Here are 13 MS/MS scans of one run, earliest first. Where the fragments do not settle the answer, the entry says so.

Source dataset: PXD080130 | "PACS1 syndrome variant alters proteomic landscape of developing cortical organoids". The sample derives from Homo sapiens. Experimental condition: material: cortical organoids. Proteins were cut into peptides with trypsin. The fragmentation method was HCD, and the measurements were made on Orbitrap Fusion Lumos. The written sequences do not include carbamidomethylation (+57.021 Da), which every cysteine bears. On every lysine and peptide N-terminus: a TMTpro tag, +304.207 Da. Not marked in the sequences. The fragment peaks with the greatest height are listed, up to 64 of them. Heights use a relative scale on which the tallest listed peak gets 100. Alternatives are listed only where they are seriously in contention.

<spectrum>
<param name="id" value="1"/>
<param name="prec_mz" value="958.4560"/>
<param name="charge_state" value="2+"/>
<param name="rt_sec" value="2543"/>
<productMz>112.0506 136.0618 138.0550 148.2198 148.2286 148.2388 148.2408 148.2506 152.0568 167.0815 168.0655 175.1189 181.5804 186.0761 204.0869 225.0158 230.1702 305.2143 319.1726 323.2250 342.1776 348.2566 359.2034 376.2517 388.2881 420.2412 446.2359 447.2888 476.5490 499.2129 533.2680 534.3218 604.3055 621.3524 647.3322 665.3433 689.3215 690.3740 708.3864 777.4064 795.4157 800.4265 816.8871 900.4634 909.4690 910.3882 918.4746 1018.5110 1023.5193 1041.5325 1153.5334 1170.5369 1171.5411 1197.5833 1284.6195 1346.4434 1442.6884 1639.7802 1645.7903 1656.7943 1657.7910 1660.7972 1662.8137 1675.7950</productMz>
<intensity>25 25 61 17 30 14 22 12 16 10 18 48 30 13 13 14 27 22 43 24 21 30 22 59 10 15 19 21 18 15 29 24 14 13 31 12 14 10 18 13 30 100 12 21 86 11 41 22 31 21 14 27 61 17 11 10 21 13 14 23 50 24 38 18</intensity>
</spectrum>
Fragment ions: y1 175.12, y3 359.20, y4 446.24, y5 533.27, y6 604.31, y8 800.43, b1 376.25, b2 447.29, b3 534.32, b4 621.35, b5 708.39, b6 795.42, y3-NH3 342.18, y11-H3PO4 1023.52, y13-H3PO4 1197.58, y14-H3PO4 1284.62, y16-H3PO4 1442.69, b5-H2O 690.37, b6-H2O 777.41, b9-H3PO4 1018.51, a1 348.26, parent-H3PO4++ 909.47, tag ion 305.21
Shortlist:
* AASSSSPGS(ph)PVASSPSR [80%]
* AASSSS(ph)PGSPVASSPSR [15%]
The peaks do not settle the modification site.

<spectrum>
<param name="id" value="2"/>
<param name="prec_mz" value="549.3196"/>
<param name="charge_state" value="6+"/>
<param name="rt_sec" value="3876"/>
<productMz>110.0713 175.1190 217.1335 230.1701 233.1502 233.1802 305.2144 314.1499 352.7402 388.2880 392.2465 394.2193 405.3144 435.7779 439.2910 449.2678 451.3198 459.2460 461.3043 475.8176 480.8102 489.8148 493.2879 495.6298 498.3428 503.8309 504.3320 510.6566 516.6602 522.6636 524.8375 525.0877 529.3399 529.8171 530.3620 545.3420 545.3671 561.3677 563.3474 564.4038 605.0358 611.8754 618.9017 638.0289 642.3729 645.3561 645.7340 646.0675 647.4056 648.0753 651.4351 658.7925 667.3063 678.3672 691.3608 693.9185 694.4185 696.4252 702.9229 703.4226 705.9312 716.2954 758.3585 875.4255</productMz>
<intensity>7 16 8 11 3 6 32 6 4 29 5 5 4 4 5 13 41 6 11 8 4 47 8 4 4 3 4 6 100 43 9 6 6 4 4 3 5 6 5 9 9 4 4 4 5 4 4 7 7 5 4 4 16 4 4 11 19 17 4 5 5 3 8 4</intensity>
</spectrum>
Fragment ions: y1 175.12, y3++ 352.74, y9++ 691.36, b1 392.25, b2 449.27, b4++ 489.81, b6++ 611.88, y5-H3PO4++ 435.78, y7-H3PO4++ 529.82, y9-H3PO4++ 642.37, b4-H2O++ 480.81, b5-H2O++ 529.34, tag ion 305.21
Shortlist:
* SGPKPFSAPKPQTSPS(ph)PKR [80%]
* SGPKPFSAPKPQTS(ph)PSPKR [15%]
The peaks do not settle the modification site.

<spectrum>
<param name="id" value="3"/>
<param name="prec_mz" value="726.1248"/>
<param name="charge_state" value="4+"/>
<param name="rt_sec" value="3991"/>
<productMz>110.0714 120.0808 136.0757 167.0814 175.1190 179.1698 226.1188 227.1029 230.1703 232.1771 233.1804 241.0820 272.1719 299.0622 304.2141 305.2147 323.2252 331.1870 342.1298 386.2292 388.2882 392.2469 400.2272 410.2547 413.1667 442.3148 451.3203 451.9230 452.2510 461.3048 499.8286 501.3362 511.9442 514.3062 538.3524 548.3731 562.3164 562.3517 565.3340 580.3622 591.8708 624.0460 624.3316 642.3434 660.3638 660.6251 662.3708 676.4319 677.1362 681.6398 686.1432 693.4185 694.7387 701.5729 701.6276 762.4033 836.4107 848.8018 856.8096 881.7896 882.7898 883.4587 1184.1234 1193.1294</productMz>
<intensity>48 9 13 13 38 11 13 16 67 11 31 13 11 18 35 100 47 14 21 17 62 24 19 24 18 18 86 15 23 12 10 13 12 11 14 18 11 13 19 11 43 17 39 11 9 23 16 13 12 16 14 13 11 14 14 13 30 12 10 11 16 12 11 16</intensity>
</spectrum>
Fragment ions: y1 451.32, y2++ 442.31, y3++ 499.83, y5++ 591.87, b1 392.25, b3-H3PO4 624.33, b5-H3PO4 836.41, parent-H3PO4++++ 701.63, immonium Y 136.08, tag ion 305.21
Shortlist:
* SYS(ph)PDGKES(ph)PSDKK [98%]
Precursor mass error: -0.5 ppm | Bonds covered: 5 of 13 | Stretches of unproven order: Y2-S9, P10-S11

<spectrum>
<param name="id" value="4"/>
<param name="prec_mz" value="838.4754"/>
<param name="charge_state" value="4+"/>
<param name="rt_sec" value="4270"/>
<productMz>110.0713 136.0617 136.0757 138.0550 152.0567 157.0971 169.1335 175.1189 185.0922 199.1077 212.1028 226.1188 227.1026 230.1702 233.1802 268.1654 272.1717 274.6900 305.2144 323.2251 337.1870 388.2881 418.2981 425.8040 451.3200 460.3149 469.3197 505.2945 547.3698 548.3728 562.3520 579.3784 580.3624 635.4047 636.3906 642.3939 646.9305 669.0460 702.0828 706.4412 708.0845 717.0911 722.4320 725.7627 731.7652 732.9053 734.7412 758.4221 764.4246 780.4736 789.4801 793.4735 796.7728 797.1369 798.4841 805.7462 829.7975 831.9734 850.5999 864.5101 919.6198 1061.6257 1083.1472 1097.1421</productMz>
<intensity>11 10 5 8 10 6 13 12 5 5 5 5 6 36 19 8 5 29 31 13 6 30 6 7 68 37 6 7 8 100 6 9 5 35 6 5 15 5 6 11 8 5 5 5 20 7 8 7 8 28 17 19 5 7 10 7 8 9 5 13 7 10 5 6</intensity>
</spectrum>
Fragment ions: y1 451.32, y2 548.37, y2++ 274.69, y3 635.40, y4 706.44, y5 793.47, y6 864.51, b1 418.30, b2 850.60, b2++ 425.80, b9+++ 669.05, b13+++ 764.42, b14+++ 796.77, b15+++ 829.80, b3-H3PO4 919.62, b3-H3PO4++ 460.31, b12-H3PO4++ 1061.63, b13-H3PO4++ 1097.14, int PS-CO 157.10, int PS 185.09, int APV 268.17, tag ion 305.21
Shortlist:
* LKS(ph)PSQKQDGGTAPVASASPK [90%]
* LKSPS(ph)QKQDGGTAPVASASPK [5%]
The peaks do not settle the modification site.
Precursor mass error: -0.8 ppm | Bonds covered: 11 of 20 | Stretches of unproven order: S3-D9, G10-A13

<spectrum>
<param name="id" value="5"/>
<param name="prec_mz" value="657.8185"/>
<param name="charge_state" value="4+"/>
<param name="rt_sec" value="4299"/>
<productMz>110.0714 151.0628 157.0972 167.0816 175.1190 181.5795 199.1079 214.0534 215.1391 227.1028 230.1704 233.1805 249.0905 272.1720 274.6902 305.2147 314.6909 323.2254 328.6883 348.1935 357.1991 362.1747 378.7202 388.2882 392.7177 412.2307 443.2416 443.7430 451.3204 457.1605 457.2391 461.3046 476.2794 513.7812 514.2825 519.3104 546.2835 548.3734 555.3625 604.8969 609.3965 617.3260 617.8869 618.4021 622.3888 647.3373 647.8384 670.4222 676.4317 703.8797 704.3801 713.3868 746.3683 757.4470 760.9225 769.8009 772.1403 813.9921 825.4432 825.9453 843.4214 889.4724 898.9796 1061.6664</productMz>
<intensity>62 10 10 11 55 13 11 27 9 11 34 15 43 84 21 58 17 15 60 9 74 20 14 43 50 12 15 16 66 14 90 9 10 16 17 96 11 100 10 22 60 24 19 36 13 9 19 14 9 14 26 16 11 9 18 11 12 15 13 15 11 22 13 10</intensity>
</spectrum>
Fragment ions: y1 175.12, y2 272.17, b2 519.31, b3++ 328.69, b4 713.39, b4++ 357.20, b5++ 392.72, b6++ 457.24, b7++ 513.78, y4-H3PO4 412.23, b4-H2O++ 348.19, immonium H 110.07, tag ion 305.21, b7++ isotope 514.28
Shortlist:
* VDHGAEIITQS(ph)PGRSSVAS(ph)PR [35%]
* VDHGAEIITQSPGRS(ph)SVAS(ph)PR [20%]
* VDHGAEIITQSPGRSS(ph)VAS(ph)PR [15%]
* VDHGAEIIT(ph)QSPGRSSVAS(ph)PR [10%]
The peaks do not settle the modification site.

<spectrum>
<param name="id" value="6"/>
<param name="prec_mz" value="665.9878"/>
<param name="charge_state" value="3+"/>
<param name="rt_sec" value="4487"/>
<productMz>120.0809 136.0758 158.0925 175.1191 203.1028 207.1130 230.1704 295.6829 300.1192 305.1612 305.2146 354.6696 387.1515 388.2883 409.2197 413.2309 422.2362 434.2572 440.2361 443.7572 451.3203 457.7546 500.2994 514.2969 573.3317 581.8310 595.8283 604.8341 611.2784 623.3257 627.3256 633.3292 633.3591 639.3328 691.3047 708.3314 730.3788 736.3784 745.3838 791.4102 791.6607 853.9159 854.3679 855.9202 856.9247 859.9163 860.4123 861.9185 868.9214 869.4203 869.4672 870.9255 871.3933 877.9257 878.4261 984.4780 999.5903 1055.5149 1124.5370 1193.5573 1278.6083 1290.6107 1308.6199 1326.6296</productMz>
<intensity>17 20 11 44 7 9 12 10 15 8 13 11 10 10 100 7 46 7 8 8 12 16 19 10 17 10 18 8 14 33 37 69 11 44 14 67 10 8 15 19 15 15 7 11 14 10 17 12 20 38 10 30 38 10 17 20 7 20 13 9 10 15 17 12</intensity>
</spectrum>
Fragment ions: y1 175.12, y3 409.22, y5 611.28, y6 708.33, y6++ 354.67, y7 871.39, y8 984.48, y9 1055.51, b1 434.26, b2++ 295.68, y1-NH3 158.09, y2-NH3 305.16, y6-NH3 691.30, y7-NH3 854.37, y10-H3PO4 1124.54, y12-H3PO4 1308.62, b2-NH3 573.33, b5-H3PO4++ 422.24, b6-H3PO4++ 457.75, b7-H3PO4++ 514.30, b8-H3PO4++ 595.83, b11-H3PO4++ 745.38, parent-H3PO4+++ 633.33, int PSD 300.12, int PSDS 387.15, immonium F 120.08, immonium Y 136.08, tag ion 305.21
Shortlist:
* ERPSS(ph)AIYPSDSFR [90%]
* ERPS(ph)SAIYPSDSFR [5%]
The peaks do not settle the modification site.
Precursor mass error: -0.4 ppm | Bonds covered: 9 of 13 | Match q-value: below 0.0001 | Stretches of unproven order: P3-S5, S10-D11, S12-F13

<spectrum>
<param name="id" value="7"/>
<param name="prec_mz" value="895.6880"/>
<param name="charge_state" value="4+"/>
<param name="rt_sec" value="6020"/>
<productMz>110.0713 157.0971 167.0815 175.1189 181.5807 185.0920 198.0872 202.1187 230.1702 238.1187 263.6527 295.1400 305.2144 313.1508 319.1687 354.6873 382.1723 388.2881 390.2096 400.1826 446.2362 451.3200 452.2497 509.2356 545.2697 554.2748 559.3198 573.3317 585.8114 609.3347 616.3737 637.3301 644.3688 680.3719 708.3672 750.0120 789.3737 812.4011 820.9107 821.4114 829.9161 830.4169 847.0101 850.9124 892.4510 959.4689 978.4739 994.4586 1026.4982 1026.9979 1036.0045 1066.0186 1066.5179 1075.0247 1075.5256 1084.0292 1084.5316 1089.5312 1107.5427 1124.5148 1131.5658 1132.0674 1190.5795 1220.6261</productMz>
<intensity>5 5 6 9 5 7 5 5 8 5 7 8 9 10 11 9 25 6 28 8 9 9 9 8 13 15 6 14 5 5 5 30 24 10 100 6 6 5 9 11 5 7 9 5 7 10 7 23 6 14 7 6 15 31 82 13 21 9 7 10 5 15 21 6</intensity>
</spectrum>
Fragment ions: y1 175.12, y3 390.21, y9 994.46, y11 1190.58, b1 452.25, b3 637.33, b4 708.37, b6 892.45, b8 1107.54, b9 1220.63, y10-H2O 1075.53, y15-H3PO4++ 820.91, y19-H3PO4++ 1026.50, y20-H3PO4++ 1075.02, y21-H3PO4++ 1131.57, b3-CH4SO 573.33, b4-CH4SO 644.37, b8-H2O 1089.53, a3 609.33, a4 680.37, int PS-CO 157.10, int PS-H2O 167.08, int PS 185.09, int PSQ-H2O 295.14, int PSQ 313.15, int PSQS 400.18, int PPAQD 509.24, tag ion 305.21, y15-H3PO4++ isotope 821.41, y19-H3PO4++ isotope 1027.00
Shortlist:
* M(ox)GQAPSQSLLPPAQDQPRS(ph)PVPSAFSDQSR [90%]
Precursor mass error: +2.2 ppm | Bonds covered: 10 of 29 | Stretches of unproven order: G2-Q3, P5-S6, Q7-S8, L10-S19, P20-V21, P22-D27, Q28-S29

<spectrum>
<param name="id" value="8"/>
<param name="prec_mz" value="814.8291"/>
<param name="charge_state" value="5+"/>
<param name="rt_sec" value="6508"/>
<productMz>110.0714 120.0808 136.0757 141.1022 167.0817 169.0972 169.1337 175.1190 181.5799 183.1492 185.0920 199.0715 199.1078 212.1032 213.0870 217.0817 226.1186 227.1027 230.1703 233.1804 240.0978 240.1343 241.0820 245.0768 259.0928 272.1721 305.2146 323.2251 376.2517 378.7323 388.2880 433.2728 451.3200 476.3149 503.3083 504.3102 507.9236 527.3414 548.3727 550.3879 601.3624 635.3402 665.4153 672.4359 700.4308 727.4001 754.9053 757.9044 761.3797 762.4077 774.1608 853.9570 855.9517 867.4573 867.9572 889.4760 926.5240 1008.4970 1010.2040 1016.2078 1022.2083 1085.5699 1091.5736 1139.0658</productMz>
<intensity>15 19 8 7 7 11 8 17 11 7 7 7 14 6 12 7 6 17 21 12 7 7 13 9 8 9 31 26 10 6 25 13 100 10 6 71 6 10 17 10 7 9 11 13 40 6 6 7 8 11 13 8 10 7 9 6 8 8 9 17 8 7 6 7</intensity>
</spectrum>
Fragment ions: y1 175.12, y4 527.34, b1 376.25, b2 433.27, b3 504.31, b4 601.36, b5 700.43, b7 926.52, y16-H3PO4++ 853.96, y17-H3PO4++ 889.48, a3 476.31, a5 672.44, int GAP 226.12, immonium H 110.07, immonium F 120.08, tag ion 305.21
Shortlist:
* AGAPVPEPPKEEQQQALEQFAAAAAHST(ph)PVRR [55%]
* AGAPVPEPPKEEQQQALEQFAAAAAHS(ph)TPVRR [30%]
The peaks do not settle the modification site.

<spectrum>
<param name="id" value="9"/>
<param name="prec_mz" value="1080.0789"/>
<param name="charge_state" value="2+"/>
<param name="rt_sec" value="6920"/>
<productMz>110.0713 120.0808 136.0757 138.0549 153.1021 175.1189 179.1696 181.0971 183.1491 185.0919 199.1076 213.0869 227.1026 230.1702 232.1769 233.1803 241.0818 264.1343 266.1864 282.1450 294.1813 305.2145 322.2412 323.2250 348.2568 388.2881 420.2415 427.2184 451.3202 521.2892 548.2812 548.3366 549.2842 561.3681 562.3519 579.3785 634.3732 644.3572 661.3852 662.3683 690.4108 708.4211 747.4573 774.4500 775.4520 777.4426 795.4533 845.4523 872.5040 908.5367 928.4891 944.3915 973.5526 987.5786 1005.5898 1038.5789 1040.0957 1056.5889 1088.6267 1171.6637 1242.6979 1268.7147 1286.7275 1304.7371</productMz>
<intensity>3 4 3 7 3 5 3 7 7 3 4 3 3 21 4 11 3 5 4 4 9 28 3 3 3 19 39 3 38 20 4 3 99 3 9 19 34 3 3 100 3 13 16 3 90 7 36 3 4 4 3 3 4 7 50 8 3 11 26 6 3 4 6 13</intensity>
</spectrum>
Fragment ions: y1 451.32, y2 579.38, y3 708.42, y4 795.45, y5 908.54, y6 1005.59, b1 420.24, b2 549.28, b3 662.37, b4 775.45, b5 872.50, b6 973.55, y2-H2O 561.37, y2-NH3 562.35, y3-H2O 690.41, y4-H2O 777.44, y6-H2O 987.58, y7-H3PO4 1088.63, y9-H3PO4 1286.73, b3-H2O 644.36, b7-H3PO4 1056.59, a2 521.29, a3 634.37, a4 747.46, int PT-H2O 181.10, int PT 199.11, int PISE 427.22, tag ion 305.21
Shortlist:
* DEILPTT(ph)PISEQK [99%]
Precursor mass error: +0.6 ppm | Bonds covered: 12 of 12 | Stretches of unproven order: none

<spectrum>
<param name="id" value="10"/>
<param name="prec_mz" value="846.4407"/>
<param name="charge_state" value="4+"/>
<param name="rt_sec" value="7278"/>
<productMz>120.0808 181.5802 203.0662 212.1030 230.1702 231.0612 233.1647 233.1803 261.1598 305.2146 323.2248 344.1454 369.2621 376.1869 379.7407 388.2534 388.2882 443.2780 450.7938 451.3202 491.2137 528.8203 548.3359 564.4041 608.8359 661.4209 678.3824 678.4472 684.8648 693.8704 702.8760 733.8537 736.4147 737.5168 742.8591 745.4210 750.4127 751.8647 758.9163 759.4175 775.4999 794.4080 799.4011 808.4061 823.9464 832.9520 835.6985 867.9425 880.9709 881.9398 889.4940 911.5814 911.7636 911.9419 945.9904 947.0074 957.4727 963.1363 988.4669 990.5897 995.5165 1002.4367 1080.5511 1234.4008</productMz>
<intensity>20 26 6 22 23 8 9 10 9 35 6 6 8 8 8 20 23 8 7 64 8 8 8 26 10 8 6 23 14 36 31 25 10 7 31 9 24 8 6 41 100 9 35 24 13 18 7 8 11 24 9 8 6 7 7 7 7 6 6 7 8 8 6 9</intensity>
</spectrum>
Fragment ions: y1 451.32, y2 564.40, y3 678.45, y4 775.50, y4++ 388.25, y6 990.59, b1 737.52, b1++ 369.26, b2++ 450.79, b7++ 751.86, b8++ 808.41, b9++ 881.94, y3-NH3 661.42, y4-NH3++ 379.74, b4-H3PO4++ 528.82, b5-H3PO4++ 608.84, b7-H3PO4++ 702.88, b7-H2O++ 742.86, b8-H3PO4++ 759.42, b8-H2O++ 799.40, b9-H3PO4++ 832.95, b10-H3PO4++ 889.49, b11-H3PO4++ 947.01, int DS 203.07, int PN 212.10, int DD 231.06, int IF-CO 233.16, int IF 261.16, int LDD 344.15, int FLD 376.19, int FLDD 491.21, immonium F 120.08, tag ion 305.21
Shortlist:
* KYS(ph)SCSTIFLDDSTVSQPNLK [50%]
* KYSS(ph)CSTIFLDDSTVSQPNLK [45%]
The peaks do not settle the modification site.

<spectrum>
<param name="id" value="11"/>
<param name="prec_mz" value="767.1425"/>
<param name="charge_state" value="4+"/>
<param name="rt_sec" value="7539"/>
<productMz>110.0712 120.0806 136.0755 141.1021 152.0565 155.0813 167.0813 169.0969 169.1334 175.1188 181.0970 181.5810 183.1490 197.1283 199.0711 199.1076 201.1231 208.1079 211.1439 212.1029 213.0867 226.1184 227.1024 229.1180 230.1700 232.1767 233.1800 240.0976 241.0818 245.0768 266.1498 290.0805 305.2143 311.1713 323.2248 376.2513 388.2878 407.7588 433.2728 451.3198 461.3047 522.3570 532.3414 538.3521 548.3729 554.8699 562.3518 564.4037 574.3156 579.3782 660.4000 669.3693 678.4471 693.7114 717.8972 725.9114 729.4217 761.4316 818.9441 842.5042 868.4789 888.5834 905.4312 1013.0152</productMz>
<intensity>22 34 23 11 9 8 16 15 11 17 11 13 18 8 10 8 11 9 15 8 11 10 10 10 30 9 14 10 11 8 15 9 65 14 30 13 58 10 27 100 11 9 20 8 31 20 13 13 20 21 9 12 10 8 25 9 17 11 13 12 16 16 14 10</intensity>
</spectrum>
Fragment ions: y1 175.12, y8 905.43, y9++ 669.37, y10++ 725.91, y11++ 761.43, y12++ 818.94, y13++ 868.48, y15++ 1013.02, b1 433.27, b2 532.34, b3 660.40, b4-H3PO4 729.42, b5-H3PO4 842.50, tag ion 305.21
Shortlist:
* QVQS(ph)LTCEVDALKGTNESLER [90%]
* QVQSLT(ph)CEVDALKGTNESLER [5%]
The peaks do not settle the modification site.
Precursor mass error: +0.4 ppm | Bonds covered: 11 of 20 | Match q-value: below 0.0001 | Stretches of unproven order: S4-T6, C7-E8, G14-E20

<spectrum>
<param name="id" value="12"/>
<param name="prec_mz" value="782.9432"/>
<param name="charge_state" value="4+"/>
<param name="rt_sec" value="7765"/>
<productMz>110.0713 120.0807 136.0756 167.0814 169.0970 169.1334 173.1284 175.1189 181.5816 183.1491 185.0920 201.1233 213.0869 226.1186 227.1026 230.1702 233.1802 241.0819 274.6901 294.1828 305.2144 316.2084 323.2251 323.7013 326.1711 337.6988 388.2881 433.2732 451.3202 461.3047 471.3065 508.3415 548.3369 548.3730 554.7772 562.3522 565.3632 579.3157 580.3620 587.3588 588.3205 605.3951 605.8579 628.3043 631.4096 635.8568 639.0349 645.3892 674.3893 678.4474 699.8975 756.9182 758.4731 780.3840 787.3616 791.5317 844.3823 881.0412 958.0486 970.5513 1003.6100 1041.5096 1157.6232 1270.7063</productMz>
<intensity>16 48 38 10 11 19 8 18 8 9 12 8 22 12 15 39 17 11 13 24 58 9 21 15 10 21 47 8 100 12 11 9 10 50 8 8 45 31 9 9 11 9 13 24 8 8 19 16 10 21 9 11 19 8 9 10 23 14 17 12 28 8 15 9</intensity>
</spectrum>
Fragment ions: y1 451.32, y2 565.36, y3 678.45, y4 791.53, y6 1003.61, y10++ 881.04, b9++ 628.30, y2-NH3 548.34, b3-H3PO4 587.36, b3-H3PO4++ 294.18, b4-H3PO4 674.39, b4-H3PO4++ 337.70, b8-H2O++ 554.78, b9-H3PO4 1157.62, b9-H3PO4++ 579.32, b10-H3PO4 1270.71, b10-H3PO4++ 635.86, b13-H3PO4++ 958.05, int DLP 326.17, int PKD 645.39, int IPKD 758.47, int PKDLPD 970.55, tag ion 305.21
Shortlist:
* RGS(ph)SPGSLEIPKDLPDILNK [80%]
* RGSS(ph)PGSLEIPKDLPDILNK [20%]
The peaks do not settle the modification site.

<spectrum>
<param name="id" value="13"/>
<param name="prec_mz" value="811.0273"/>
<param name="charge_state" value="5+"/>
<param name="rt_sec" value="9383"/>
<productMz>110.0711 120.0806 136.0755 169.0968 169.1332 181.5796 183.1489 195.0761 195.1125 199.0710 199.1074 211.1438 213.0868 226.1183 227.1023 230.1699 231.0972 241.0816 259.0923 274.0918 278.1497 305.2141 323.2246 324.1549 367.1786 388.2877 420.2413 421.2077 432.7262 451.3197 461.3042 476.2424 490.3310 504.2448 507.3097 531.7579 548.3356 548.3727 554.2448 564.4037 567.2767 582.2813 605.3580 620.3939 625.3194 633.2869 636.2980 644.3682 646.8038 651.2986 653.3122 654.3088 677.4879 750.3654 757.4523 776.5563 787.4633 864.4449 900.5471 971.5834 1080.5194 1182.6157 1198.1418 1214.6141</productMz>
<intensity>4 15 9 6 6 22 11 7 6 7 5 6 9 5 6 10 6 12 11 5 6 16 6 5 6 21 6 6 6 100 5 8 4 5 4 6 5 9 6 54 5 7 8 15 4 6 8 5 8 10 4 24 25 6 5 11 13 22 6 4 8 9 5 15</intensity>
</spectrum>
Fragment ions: y1 451.32, y2 564.40, y3 677.49, y4 776.56, b1 420.24, b2 567.28, b3 654.31, b5 864.44, b7 1080.52, b3-H2O 636.30, b17-H3PO4++ 1214.61, int PL-CO 183.15, int PP 195.11, int TP 199.11, int PL 211.14, int ET-H2O 213.09, int PE 227.10, int ET 231.10, int PPE 324.15, int PPPE 421.21, int GK 490.33, int KD 548.34, int PPETE 554.24, int GKD 605.36, int PPPETE 651.30, int PPETEV 653.31, tag ion 305.21
Shortlist:
* DM(ox)SPLSET(ph)EM(ox)ALGKDVTPPPETEVVLIK [60%]
* DM(ox)SPLS(ph)ETEM(ox)ALGKDVTPPPETEVVLIK [20%]
* DM(ox)SPLSETEM(ox)ALGKDVT(ph)PPPETEVVLIK [10%]
The peaks do not settle the modification site.